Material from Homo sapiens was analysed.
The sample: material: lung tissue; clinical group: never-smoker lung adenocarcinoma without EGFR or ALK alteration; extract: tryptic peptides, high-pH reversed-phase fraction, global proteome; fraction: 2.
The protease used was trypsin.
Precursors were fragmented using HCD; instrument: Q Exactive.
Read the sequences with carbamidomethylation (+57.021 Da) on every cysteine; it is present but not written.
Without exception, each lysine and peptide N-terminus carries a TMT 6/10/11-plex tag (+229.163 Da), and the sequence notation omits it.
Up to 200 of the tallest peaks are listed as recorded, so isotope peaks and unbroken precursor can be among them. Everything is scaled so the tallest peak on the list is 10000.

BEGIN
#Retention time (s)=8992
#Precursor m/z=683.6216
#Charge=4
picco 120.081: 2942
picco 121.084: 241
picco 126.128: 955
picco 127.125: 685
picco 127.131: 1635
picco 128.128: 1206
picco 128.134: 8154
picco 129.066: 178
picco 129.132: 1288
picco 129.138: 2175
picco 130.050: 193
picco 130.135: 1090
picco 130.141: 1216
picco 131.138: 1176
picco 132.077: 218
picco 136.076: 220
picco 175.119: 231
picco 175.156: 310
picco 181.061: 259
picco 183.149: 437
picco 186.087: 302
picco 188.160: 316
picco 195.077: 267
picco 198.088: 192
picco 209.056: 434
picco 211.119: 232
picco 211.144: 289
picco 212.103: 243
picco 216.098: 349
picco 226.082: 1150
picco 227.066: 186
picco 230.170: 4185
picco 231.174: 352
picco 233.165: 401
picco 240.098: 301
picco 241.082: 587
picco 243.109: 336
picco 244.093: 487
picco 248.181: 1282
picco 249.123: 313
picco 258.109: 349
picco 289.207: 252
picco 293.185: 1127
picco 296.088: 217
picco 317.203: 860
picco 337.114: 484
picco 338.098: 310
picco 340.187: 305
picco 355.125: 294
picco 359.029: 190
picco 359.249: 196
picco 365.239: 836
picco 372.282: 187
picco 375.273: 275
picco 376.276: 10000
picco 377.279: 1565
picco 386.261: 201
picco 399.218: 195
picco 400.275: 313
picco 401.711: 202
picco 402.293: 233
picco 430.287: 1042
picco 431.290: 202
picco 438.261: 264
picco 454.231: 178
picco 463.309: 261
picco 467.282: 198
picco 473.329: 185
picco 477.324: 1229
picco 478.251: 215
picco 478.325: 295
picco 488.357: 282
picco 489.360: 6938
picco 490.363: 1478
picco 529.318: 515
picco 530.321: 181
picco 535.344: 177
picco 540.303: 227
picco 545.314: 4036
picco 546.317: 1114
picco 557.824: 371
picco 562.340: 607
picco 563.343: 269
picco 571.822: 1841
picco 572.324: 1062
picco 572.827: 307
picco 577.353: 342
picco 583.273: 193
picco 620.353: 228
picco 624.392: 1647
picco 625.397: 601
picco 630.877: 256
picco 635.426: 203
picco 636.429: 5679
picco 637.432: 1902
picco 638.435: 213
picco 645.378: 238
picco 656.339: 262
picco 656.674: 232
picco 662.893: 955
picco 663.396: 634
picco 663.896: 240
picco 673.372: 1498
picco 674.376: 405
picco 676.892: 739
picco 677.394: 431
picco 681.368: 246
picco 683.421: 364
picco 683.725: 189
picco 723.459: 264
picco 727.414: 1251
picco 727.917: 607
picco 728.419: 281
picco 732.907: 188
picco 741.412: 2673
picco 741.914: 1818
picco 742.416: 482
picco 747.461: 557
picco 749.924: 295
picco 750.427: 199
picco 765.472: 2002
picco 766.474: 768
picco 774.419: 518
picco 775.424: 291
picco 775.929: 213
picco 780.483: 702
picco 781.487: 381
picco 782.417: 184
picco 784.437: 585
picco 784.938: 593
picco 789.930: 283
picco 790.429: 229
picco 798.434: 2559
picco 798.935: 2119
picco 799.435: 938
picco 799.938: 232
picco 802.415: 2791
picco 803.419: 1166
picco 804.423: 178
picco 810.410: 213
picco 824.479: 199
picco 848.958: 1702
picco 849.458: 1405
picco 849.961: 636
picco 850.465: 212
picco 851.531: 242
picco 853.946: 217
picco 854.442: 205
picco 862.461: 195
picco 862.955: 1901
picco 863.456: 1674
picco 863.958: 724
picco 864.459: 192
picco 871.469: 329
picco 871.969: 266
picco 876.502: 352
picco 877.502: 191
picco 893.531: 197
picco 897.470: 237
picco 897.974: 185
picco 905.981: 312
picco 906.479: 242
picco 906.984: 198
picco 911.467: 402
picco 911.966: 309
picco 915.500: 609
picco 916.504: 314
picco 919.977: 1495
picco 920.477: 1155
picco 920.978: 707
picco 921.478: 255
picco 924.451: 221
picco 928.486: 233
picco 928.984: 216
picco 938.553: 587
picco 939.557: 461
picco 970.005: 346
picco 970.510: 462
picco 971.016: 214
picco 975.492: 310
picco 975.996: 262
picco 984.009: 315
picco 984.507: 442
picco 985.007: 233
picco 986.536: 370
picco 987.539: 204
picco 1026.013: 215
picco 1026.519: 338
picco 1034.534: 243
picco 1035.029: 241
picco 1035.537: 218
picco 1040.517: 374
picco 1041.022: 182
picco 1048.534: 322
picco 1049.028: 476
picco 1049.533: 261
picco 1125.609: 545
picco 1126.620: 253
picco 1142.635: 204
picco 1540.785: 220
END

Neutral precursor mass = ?
Multiplying (m/z − 1.00728) by 4 gives a neutral mass of 2730.457 Da.

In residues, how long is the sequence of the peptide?
The peptide is 19 residues long.

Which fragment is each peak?
376.28: y1+, 489.36: y2+, 636.43: y3+, 765.47: y4+, 893.53: y5+, 317.20: b1+, 430.29: b2+, 545.31: b3+, 673.37: b4+, 802.42: b5+, 915.50: b6+, 986.54: b7+, 1142.64: b8+, 571.82: b8++, 620.35: b9++, 676.89: b10++, 741.41: b11++, 798.43: b12++, 862.96: b13++, 919.98: b14++, 984.01: b15++, 1048.53: b16++, 359.25: y1-NH3+, 747.46: y4-H2O+, 876.50: y5-NH3+, 438.26: y5-H2O++, 656.34: b4-NH3+, 1125.61: b8-NH3+, 853.95: b13-H2O++, 911.47: b14-NH3++, 975.49: b15-NH3++, 289.21: a1+, 402.29: a2+, 645.38: a4+, 774.42: a5+, 183.15: int. PL-CO, 211.14: int. PL, 216.10: int. DQ-CO, 240.10: int. QE-H2O, 243.11: int. NQ, 244.09: int. DQ, 258.11: int. QE, 340.19: int. PLE, 454.23: int. PLEN, 583.27: int. PLENE, 120.08: imm(F), 230.17: whole tag, 126.13: reporter ion, 127.13: reporter ion, 127.13: reporter ion, 128.13: reporter ion, 128.13: reporter ion, 129.13: reporter ion, 129.14: reporter ion, 130.14: reporter ion, 130.14: reporter ion, 131.14: reporter ion, 121.08: imm(F) isotope, 231.17: whole tag isotope, 377.28: y1+ isotope, 431.29: b2+ isotope, 490.36: y2+ isotope, 546.32: b3+ isotope, 572.32: b8++ isotope, 572.83: b8++ 2nd isotope, 637.43: y3+ isotope, 638.44: y3+ 2nd isotope, 674.38: b4+ isotope, 677.39: b10++ isotope, 741.91: b11++ isotope, 742.42: b11++ 2nd isotope, 766.47: y4+ isotope, 775.42: a5+ isotope, 798.94: b12++ isotope, 799.44: b12++ 2nd isotope, 799.94: b12++ 3rd isotope, 803.42: b5+ isotope, 804.42: b5+ 2nd isotope, 854.44: b13-H2O++ isotope, 863.46: b13++ isotope, 863.96: b13++ 2nd isotope, 864.46: b13++ 3rd isotope, 877.50: y5-NH3+ isotope, 911.97: b14-NH3++ isotope, 916.50: b6+ isotope, 920.48: b14++ isotope, 920.98: b14++ 2nd isotope, 921.48: b14++ 3rd isotope, 976.00: b15-NH3++ isotope, 984.51: b15++ isotope, 985.01: b15++ 2nd isotope, 987.54: b7+ isotope, 1049.03: b16++ isotope, 1049.53: b16++ 2nd isotope, 1126.62: b8-NH3+ isotope

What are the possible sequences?
SLDQEIARPLENENQEFLK
Estimated probability: 0.99

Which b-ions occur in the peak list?
b1, b2, b3, b4, b5, b6, b7, b8, b9, b10, b11, b12, b13, b14, b15 and b16.

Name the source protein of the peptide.
Nestin (NES, P48681), residues 790 to 808.

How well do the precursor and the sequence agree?
Referenced to the computed m/z of 683.6221, the error is -0.8 ppm.